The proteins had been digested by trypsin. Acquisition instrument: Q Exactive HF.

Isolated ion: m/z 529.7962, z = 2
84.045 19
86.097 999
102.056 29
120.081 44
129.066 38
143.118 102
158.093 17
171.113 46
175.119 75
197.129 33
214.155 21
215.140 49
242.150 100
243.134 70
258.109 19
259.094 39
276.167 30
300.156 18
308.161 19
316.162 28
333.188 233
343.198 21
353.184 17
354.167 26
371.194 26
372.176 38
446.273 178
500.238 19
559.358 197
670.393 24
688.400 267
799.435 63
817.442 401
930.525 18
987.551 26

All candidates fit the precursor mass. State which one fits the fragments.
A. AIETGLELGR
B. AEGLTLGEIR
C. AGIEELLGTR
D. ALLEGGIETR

Answer C: AGIEELLGTR. How many b and y ions match? 2 for A, 5 for B, 13 for C and 3 for D.

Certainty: 99%
Fragment assignments: {"86.097": "immonium L/I", "817.442": "y7", "688.400": "y6", "333.188": "y3", "559.358": "y5", "446.273": "y4", "143.118": "int GI-28", "242.150": "b3", "175.119": "y1", "243.134": "int IE", "799.435": "y7-18", "215.140": "int IE-28", "171.113": "int GI", "259.094": "int EE", "372.176": "int IEE", "129.066": "b2", "276.167": "y2", "102.056": "immonium E", "316.162": "y3-17", "371.194": "b4", "354.167": "int IEE-18", "987.551": "y9", "670.393": "y6-18", "214.155": "a3", "343.198": "a4", "84.045": "immonium E-18", "500.238": "b5", "300.156": "int GIE", "930.525": "y8", "353.184": "b4-18", "158.093": "y1-17"}